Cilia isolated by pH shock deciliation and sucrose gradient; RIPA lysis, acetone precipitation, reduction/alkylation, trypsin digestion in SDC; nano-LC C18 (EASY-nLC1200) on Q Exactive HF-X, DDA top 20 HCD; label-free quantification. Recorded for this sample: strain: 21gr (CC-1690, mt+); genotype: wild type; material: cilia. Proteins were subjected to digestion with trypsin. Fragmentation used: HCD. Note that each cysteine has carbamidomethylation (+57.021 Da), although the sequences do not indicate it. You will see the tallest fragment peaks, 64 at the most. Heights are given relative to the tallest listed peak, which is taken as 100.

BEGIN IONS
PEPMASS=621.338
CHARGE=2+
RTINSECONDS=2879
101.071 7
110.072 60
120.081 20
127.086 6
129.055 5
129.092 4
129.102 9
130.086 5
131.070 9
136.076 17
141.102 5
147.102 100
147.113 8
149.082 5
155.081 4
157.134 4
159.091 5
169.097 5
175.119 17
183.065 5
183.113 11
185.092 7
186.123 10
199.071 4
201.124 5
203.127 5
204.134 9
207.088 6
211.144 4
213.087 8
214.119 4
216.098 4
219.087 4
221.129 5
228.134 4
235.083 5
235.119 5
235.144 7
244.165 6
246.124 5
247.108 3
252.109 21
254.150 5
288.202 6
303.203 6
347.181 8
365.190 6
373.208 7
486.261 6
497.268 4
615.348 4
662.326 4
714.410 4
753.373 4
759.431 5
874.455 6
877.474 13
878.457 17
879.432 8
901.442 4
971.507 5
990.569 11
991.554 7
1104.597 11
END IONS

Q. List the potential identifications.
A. HNIYVTPELR (99%)

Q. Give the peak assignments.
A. 110.072: imm(H); 252.109: b(2); 136.076: imm(Y); 175.119: y(1); 877.474: y(7); 990.569: y(8); 1104.597: y(9); 347.181: b(3)-H2O; 365.190: b(3); 288.202: y(2); 235.083: b(2)-NH3; 615.348: y(5); 714.410: y(6); 497.268: y(4)-NH3
Likely interfering peptide: LSAPDTAAAAAGVK (2+), giving 147.113: y(1); 201.124: b(2); 303.203: y(3); 759.431: y(9); 874.455: y(10); 971.507: y(11)